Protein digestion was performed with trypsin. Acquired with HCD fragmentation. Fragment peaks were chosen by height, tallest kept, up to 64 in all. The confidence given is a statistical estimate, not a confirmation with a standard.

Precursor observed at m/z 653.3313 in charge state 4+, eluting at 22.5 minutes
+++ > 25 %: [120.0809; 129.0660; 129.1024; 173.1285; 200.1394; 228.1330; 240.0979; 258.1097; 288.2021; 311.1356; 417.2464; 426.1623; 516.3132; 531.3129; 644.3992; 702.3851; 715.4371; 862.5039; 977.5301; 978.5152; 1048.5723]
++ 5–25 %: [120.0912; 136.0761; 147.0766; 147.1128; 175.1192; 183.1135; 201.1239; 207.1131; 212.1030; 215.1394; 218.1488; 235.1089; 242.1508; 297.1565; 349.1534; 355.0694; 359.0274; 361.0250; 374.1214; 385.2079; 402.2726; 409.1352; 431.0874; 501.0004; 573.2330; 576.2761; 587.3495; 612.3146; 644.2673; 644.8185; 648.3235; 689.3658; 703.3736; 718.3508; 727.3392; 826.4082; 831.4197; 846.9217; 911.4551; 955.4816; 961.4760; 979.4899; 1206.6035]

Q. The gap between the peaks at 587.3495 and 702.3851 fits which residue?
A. The spacing of 115.0356 matches aspartate (D), whose residue mass is 115.0269.

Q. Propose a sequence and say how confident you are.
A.
* NLSFNITEDELKEVFEDAVEIR 99%

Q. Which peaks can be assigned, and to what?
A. 120.08 is F immonium; 175.12 is y1; 200.14 is a2; 228.13 is b2; 288.20 is y2; 297.16 is b3-H2O; 349.15 is internal SFN; 374.12 is internal EDE; 417.25 is y3; 516.31 is y4; 576.28 is b5; 587.35 is y5; 689.37 is b6; 702.39 is y6; 831.42 is y7; 961.48 is y16²⁺; 1206.60 is y10